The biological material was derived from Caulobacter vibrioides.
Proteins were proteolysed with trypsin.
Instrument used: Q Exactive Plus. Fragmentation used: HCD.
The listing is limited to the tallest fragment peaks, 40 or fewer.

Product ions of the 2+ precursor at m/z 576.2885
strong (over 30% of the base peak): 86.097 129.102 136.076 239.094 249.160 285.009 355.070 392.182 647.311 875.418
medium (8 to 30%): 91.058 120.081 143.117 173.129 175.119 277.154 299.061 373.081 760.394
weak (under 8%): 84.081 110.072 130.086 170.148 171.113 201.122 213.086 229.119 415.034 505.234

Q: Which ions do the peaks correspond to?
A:
- 86.097: Imm-L/I
- 136.076: Imm-Y
- 249.160: a2
- 875.418: y9
- 647.311: y7
- 392.182: b3
- 760.394: y8
- 277.154: b2
- 175.119: y1
- 201.122: int ID-CO
- 229.119: int ID
- 505.234: y5

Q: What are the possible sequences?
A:
#1 YIDIAASEGGR: high